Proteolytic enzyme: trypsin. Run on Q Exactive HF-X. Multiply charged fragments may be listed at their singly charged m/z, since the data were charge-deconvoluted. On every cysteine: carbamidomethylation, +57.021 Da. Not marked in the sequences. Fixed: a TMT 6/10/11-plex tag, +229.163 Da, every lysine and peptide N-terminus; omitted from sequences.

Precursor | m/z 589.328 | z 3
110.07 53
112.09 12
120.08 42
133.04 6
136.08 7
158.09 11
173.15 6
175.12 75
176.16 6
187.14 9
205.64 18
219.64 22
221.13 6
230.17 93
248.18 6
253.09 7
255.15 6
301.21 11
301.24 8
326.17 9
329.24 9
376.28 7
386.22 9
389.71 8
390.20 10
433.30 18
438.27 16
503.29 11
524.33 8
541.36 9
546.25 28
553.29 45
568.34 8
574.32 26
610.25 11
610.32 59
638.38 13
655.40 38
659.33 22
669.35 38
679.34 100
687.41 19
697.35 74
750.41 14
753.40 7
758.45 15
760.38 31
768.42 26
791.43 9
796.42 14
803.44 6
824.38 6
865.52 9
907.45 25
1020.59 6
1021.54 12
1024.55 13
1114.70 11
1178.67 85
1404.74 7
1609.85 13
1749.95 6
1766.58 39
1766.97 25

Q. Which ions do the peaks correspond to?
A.
175.12,y1
541.36,y4
655.40,y5
390.20,b1
503.29,b2
574.32,b3
687.41,b4
758.45,b5
158.09,y1-NH3
524.33,y4-NH3
638.38,y5-NH3
753.40,y6-NH3
110.07,Imm-H
112.09,Imm-R-NH3
133.04,Imm-C(cam)
230.17,tag ion

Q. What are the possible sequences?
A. CLALATHDNPLRR 99%

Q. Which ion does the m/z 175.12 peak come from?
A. At m/z 175.12: y1, corresponding to the last residue (R), charge 1+.

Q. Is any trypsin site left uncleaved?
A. Yes, 1; the enzyme did not cut after R12.